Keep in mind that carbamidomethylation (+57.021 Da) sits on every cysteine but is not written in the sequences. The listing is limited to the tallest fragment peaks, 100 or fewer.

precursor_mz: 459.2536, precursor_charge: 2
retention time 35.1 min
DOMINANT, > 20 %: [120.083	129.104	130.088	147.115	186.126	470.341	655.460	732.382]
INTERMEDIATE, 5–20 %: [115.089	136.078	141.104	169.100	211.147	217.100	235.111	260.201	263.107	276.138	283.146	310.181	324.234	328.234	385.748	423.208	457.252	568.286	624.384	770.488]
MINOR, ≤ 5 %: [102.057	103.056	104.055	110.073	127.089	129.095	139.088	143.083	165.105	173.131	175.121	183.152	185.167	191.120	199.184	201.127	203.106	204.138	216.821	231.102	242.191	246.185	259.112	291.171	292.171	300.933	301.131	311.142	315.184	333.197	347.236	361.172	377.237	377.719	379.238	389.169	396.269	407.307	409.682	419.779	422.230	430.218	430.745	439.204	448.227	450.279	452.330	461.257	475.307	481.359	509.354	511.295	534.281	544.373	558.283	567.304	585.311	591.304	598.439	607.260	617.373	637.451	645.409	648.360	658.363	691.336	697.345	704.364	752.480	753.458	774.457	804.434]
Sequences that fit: {"GKFQFYK": "99%"}
Theoretical neutral mass: 916.4807 Da
Share of listed intensity explained: 55%
Fragment annotation: 147.12 (y1); 310.18 (y2); 457.25 (y3); 585.31 (y4); 732.38 (y5); 430.75 (y6 2+); 186.13 (b2); 333.20 (b3); 461.26 (b4); 129.10 (y1-H2O); 130.09 (y1-NH3); 292.17 (y2-H2O); 567.30 (y4-H2O); 568.29 (y4-NH3); 422.23 (y6-NH3 2+); 169.10 (b2-NH3); 315.18 (b3-H2O); 591.30 (b5-NH3); 423.21 (int FQF); 439.20 (int QFY); 120.08 (Imm-F); 136.08 (Imm-Y)

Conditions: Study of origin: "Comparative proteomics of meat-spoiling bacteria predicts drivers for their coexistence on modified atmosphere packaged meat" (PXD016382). Sample details: material: bacterial cells; medium: meat simulation medium; time: exponential growth phase. The proteins underwent trypsin digestion. Precursors were fragmented using HCD; instrument: Q Exactive HF-X.